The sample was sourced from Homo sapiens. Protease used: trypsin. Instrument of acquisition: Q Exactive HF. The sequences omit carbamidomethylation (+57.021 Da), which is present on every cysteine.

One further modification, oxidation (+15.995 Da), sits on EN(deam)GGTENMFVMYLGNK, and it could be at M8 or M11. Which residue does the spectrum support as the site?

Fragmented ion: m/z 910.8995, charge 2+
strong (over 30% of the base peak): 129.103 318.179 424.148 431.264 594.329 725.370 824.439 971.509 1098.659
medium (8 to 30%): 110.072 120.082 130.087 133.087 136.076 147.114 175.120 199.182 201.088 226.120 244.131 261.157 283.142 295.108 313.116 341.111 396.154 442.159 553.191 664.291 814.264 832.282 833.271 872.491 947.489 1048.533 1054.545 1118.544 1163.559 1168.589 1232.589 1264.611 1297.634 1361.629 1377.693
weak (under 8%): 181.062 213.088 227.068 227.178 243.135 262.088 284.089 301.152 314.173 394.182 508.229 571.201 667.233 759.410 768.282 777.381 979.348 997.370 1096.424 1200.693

M8 accounts for y_6 at 725.370, y_7 at 824.439 and y_8 at 971.509, which M11 cannot do. The site is M8, and the peptide is written EN(deam)GGTENM(ox)FVMYLGNK.

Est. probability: 98%
Peak identities:
y_3	318.18
y_6	725.37
y_4	431.26
y_5	594.33
y_1-H2O	129.10
y_8	971.51
y_7	824.44
y_1	147.11
b_8-H2O	832.28
y_2	261.16
y_10-CH4SO	1168.59
b_5-H2O	442.16
y_10	1232.59
immonium Y	136.08
y_9-CH4SO	1054.55
y_11-CH4SO	1297.63
y_9	1118.54
b_4-H2O	341.11
y_1-NH3	130.09
y_11	1361.63
b_8-NH3	833.27
y_2-NH3	244.13
immonium F	120.08
b_9-H2O	979.35
b_3-H2O	284.09
b_9	997.37
b_2-H2O	227.07
b_10	1096.42
int. M(ox)FV	394.18
y_3-NH3	301.15
int. NM(ox)	262.09
int. NM(ox)FV	508.23
b_6-H2O	571.20